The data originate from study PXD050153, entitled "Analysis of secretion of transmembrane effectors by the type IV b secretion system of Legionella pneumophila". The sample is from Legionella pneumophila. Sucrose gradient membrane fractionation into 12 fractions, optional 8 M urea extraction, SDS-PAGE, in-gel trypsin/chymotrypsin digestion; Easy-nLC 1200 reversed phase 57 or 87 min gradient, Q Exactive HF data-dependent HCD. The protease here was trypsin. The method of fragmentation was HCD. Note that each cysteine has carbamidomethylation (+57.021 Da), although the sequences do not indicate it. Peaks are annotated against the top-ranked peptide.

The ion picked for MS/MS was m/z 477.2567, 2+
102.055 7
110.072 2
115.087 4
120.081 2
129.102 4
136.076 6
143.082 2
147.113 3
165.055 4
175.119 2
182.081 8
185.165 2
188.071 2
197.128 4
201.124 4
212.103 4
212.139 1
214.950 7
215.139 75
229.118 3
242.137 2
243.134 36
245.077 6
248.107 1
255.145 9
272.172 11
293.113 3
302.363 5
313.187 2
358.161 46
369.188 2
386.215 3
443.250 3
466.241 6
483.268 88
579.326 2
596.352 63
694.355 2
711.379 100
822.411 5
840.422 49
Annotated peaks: y_1 +R (175.119); y_2 +P (272.172); y_3 +N (386.215); y_4 +P (483.268); y_4²⁺ (242.137); y_5 +L (596.352); y_6 +D (711.379); y_7 +E (840.422); b_2 +IE (243.134); b_3 +D (358.161); y_2-NH3 (255.145); y_3-NH3 (369.188); y_4-NH3 (466.241); y_5-NH3 (579.326); y_6-NH3 (694.355); y_7-H2O (822.411); a_2 (215.139); int(DL-CO) (201.124); int(PN) (212.103); int(DL) (229.118); int(ED) (245.077); immonium E (102.055)
Proposed sequence: IEDLPNPR
Estimated confidence: 0.99
Chemical formula: C41H68N12O14; Monoisotopic mass: 952.4978 Da; Bond coverage: 7 of 7; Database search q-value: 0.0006; Order not shown by the fragments: none